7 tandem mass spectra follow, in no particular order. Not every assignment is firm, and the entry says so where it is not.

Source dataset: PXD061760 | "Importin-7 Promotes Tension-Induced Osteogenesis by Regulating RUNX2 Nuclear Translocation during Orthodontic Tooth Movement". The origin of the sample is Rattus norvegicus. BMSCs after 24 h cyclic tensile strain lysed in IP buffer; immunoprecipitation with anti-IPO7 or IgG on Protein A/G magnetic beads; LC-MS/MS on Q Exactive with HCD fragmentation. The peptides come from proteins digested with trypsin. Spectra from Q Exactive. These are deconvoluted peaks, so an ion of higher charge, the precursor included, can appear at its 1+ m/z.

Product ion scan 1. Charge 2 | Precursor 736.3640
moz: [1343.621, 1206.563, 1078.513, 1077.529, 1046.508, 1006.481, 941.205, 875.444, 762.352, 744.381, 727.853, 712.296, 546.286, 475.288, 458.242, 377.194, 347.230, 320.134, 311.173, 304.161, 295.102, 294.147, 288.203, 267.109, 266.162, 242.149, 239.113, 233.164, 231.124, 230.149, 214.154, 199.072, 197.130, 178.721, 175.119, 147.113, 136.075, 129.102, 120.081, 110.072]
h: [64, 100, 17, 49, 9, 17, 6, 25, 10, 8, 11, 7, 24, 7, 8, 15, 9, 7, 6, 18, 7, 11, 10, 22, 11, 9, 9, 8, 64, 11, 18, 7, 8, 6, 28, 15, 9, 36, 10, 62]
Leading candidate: KHEAMITDLEER (0.99)
What each peak is: [(110.072, "H immonium"), (175.119, "y1"), (239.113, "internal HE-CO"), (266.162, "b2"), (267.109, "internal HE"), (304.161, "y2"), (377.194, "b3-H2O"), (546.286, "y4"), (727.853, "parent-NH3++"), (762.352, "y6"), (875.444, "y7"), (1006.481, "y8"), (1077.529, "y9"), (1206.563, "y10"), (1343.621, "y11")]

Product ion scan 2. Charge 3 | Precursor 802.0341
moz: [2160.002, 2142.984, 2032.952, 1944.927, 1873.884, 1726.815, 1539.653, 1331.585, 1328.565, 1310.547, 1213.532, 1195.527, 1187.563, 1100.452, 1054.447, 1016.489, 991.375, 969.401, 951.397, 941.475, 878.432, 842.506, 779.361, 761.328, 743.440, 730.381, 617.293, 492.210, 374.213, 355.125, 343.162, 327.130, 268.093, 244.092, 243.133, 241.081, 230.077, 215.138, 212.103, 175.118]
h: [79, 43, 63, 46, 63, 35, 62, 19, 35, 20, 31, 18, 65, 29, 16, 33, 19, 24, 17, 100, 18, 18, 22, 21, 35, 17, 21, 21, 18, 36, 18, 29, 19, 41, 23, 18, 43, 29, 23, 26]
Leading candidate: EENLSMHQMLDQTLLELNN[Deamidated]M (0.50); EENLSMHQMLDQTLLELN[Deamidated]NM (0.35)
The doubt is over which residue is modified.
What each peak is, taking the likeliest candidate: [(241.081, "b2-H2O"), (343.162, "internal LNN[Deamidated]"), (355.125, "b3-H2O"), (492.210, "y4"), (951.397, "b8-H2O"), (969.401, "b8"), (1016.489, "y17++"), (1100.452, "b9"), (1195.527, "b10-H2O"), (1213.532, "b10"), (1310.547, "b11-H2O"), (1328.565, "b11"), (1539.653, "b13-H2O")]

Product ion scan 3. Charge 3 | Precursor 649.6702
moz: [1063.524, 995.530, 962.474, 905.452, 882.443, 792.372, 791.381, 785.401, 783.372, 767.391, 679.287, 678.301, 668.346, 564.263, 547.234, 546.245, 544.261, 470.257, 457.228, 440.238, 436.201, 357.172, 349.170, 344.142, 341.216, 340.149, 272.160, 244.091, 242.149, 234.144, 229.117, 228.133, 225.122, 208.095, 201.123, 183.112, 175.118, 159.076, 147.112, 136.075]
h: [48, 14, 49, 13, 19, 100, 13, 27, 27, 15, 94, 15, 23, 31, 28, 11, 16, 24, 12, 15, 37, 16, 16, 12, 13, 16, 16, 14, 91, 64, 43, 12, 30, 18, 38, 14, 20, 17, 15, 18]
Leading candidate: LQVELDSVTGLLN[Deamidated]QSDSK (0.98)
What each peak is: [(147.112, "y1"), (159.076, "internal TG"), (183.112, "internal VT-H2O"), (201.123, "internal VT"), (225.122, "b2-NH3"), (228.133, "internal QV"), (229.117, "internal VE"), (234.144, "y2"), (242.149, "b2"), (244.091, "internal N[Deamidated]Q"), (272.160, "internal TGL"), (340.149, "y6++"), (341.216, "b3"), (349.170, "y3"), (357.172, "internal QVE"), (436.201, "y4"), (457.228, "internal VELD"), (470.257, "b4"), (546.245, "y5-H2O"), (547.234, "y5-NH3"), (564.263, "y5"), (679.287, "y6"), (767.391, "b7-H2O"), (785.401, "b7"), (792.372, "y7"), (905.452, "y8"), (962.474, "y9"), (1063.524, "y10")]

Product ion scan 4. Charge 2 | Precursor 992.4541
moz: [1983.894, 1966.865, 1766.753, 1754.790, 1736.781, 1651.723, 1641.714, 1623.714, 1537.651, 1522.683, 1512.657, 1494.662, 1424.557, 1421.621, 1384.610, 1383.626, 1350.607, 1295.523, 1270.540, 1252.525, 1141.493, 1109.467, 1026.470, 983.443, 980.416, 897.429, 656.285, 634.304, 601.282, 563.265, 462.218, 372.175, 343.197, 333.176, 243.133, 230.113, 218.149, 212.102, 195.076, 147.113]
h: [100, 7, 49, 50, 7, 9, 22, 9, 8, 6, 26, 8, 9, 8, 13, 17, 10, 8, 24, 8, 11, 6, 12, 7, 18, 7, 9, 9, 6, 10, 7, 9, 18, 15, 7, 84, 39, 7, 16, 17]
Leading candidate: TQLEELEDELQATEDAK plus a sodium ion in place of a proton (+21.982 Da), site not determined (0.90)
What each peak is: [(147.113, "y1"), (212.102, "b2-H2O"), (218.149, "y2"), (230.113, "b2"), (243.133, "internal LE"), (333.176, "y3"), (343.197, "b3"), (372.175, "internal LEE"), (462.218, "y4"), (563.265, "y5"), (601.282, "b5"), (634.304, "y6"), (980.416, "b8"), (983.443, "parent-H2O++"), (1109.467, "b9"), (1252.525, "y11-H2O"), (1270.540, "y11"), (1350.607, "b11"), (1383.626, "y12"), (1494.662, "y13-H2O"), (1512.657, "y13"), (1522.683, "b13"), (1641.714, "y14"), (1651.723, "b14"), (1736.781, "y15-H2O"), (1754.790, "y15"), (1766.753, "b15"), (1983.894, "parent")]

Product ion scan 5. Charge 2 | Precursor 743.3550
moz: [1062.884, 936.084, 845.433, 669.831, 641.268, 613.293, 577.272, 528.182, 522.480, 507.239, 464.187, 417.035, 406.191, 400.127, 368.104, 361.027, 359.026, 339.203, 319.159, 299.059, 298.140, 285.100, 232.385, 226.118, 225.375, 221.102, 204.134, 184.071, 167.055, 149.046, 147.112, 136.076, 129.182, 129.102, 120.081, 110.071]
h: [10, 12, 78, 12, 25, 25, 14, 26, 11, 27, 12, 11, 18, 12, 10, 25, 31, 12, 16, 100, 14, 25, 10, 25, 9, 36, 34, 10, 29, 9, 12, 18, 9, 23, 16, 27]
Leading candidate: M[Oxidation]HN[Deamidated]QIPQITSDGK (0.99)
What each peak is: [(110.071, "H immonium"), (129.102, "y1-H2O"), (147.112, "y1"), (204.134, "y2"), (221.102, "b2-CH4SO"), (285.100, "b2"), (319.159, "y3"), (339.203, "internal QIP"), (400.127, "b3"), (406.191, "y4"), (464.187, "b4-CH4SO"), (507.239, "y5"), (528.182, "b4"), (577.272, "b5-CH4SO"), (641.268, "b5"), (669.831, "y12++"), (845.433, "y8")]

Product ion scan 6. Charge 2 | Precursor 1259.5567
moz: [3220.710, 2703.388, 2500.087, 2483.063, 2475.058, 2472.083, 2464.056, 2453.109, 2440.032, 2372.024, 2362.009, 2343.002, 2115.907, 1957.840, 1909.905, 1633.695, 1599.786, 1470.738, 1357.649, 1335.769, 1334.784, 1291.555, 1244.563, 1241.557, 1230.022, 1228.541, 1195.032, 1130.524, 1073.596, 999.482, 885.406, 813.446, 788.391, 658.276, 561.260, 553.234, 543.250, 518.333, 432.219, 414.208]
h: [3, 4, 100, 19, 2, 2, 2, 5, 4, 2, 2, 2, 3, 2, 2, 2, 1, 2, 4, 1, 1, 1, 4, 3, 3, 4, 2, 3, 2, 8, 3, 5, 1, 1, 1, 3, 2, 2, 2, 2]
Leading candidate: EQQNAFYEILNMPNLNEEQR + a potassium ion in place of a proton (+37.956 Da) (site open) (0.90)
What each peak is: [(414.208, "y3-H2O"), (432.219, "y3"), (543.250, "y4-H2O"), (561.260, "y4"), (658.276, "y5-NH3"), (788.391, "y6"), (885.406, "y7-NH3"), (999.482, "y8"), (1130.524, "y9"), (1244.563, "y10"), (1357.649, "y11"), (1470.738, "y12"), (1599.786, "y13"), (1909.905, "y15"), (1957.840, "b16")]

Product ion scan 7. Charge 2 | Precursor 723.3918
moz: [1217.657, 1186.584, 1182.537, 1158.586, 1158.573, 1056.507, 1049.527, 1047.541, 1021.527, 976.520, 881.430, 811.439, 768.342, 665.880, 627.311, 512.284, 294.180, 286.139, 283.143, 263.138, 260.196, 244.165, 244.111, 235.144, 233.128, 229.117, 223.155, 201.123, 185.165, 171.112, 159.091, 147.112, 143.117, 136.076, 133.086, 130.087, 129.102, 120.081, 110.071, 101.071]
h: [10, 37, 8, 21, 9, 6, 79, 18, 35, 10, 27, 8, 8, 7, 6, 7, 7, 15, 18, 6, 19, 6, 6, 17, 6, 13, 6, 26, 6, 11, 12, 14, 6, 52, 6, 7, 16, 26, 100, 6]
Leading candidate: DLGLAFEIPAHIK with a sodium ion in place of a proton (+21.982 Da); the site is not settled (0.90)
What each peak is: [(110.071, "H immonium"), (120.081, "F immonium"), (129.102, "y1-H2O"), (130.087, "y1-NH3"), (143.117, "internal LG-CO"), (147.112, "y1"), (171.112, "internal LG"), (201.123, "a2"), (229.117, "b2"), (260.196, "y2"), (286.139, "b3"), (665.880, "y12++"), (768.342, "b7"), (811.439, "y7-H2O"), (881.430, "b8"), (976.520, "y8"), (1021.527, "a10"), (1049.527, "b10"), (1158.586, "a11"), (1186.584, "b11"), (1217.657, "y11")]